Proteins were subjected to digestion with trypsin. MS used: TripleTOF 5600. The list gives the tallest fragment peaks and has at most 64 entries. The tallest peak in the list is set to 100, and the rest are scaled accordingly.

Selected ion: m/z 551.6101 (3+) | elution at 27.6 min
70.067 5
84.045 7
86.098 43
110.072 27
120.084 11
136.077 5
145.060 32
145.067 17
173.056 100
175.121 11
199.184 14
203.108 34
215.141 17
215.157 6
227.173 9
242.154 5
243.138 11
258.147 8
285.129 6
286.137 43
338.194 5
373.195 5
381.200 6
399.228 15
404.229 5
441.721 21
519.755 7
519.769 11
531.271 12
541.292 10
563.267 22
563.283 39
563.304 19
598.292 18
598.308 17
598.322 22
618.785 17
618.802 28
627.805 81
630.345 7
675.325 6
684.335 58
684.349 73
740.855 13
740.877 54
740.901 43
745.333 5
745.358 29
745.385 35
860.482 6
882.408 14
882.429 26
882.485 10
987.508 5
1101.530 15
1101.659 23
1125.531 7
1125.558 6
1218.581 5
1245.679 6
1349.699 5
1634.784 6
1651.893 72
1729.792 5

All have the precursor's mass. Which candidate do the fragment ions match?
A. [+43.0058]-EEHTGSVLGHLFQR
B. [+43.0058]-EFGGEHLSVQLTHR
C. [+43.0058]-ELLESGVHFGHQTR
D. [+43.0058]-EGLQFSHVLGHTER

[+43.0058]-ELLESGVHFGHQTR, labeled C.

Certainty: probable
What each peak is: 84.045 -> imm. E-H2O, 86.098 -> imm. L/I, 110.072 -> imm. H, 145.060 -> a1, 173.056 -> b1, 175.121 -> y1, 258.147 -> a2, 286.137 -> b2, 373.195 -> y6²⁺, 399.228 -> b3, 404.229 -> y3, 441.721 -> y7²⁺, 519.769 -> y9²⁺, 541.292 -> y4, 563.283 -> y10²⁺, 598.308 -> y5, 618.802 -> y11-H2O²⁺, 627.805 -> y11²⁺, 684.349 -> y12²⁺, 740.877 -> y13²⁺, 745.385 -> y6, 882.429 -> y7, 1125.558 -> y10